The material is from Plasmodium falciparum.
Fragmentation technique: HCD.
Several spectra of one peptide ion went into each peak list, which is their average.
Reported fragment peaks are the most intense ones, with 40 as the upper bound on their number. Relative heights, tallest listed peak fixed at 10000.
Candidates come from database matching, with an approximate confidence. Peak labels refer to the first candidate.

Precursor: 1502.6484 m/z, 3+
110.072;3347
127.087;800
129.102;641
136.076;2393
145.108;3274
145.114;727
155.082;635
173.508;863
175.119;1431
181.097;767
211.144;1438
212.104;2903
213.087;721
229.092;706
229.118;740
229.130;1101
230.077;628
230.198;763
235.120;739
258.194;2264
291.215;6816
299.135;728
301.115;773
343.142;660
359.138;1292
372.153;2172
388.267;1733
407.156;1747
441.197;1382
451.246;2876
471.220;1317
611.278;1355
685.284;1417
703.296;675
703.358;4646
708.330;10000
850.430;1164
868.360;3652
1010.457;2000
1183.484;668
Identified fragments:
| m/z | ion |
|---|---|
| 110.072 | Imm-H |
| 145.108 | tag ion |
| 211.144 | LP internal |
| 212.104 | PN internal |
| 213.087 | PD internal |
| 229.118 | DL internal |
| 230.077 | DN internal |
| 230.198 | a1+ |
| 235.120 | HP internal |
| 258.194 | b1+ |
| 291.215 | y1+ |
| 299.135 | PNS internal |
| 359.138 | PTC(+57.02) internal |
| 441.197 | PDLD internal |
| 451.246 | y2+ |
| 611.278 | y3+ |
| 703.296 | PDLDFD internal |
| 703.358 | b5+ |
| 708.330 | y4+ |
| 850.430 | b6+ |
| 868.360 | y5+ |
| 1010.457 | b7+ |
| 1183.484 | y7+ |
Top candidate: (+144.10)-LLGC(+57.02)DFC(+57.02)PNSFHPTC(+57.02)LPDLDFDNISDQWEC(+57.02)PC(+57.02)C(+57.02)K(+144.10)
Conf.: 90%
Also possible: none close
Chemical formula: C188[13C]6H285N49[15N]2O61S6